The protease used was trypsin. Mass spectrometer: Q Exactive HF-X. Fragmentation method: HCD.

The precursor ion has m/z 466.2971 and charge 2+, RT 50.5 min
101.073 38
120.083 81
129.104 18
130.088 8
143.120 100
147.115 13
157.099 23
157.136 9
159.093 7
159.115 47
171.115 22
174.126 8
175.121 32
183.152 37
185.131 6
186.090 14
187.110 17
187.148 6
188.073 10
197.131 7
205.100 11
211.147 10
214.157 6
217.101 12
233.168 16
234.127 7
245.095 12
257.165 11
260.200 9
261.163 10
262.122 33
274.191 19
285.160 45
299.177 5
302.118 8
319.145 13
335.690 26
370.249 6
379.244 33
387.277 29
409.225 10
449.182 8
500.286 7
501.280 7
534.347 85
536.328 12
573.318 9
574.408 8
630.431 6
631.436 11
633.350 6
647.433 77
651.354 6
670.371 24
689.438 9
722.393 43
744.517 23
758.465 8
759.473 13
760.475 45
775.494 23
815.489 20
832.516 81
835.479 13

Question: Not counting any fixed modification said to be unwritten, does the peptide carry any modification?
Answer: No modifications to list.

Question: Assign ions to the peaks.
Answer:
mz,ion
101.07,Imm-Q
120.08,Imm-F
129.10,a2
157.10,b2
175.12,y1
186.09,int GQ
233.17,int LF-28
257.17,a3
261.16,int LF
274.19,y2
285.16,b3
299.18,int GQL
370.25,y3-17
387.28,y3
534.35,y4
647.43,y5
758.47,y6-17
775.49,y6
815.49,y7-17
832.52,y7

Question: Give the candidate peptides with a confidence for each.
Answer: {"VGQLFLVR": 0.99}

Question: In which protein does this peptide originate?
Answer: beta-N-acetylhexosaminidase (BTBSAS_20092, A0A2X0S669, Brochothrix thermosphacta), residues 78 to 85; number of other genes with the same peptide: 1.

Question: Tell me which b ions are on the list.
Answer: b2 and b3.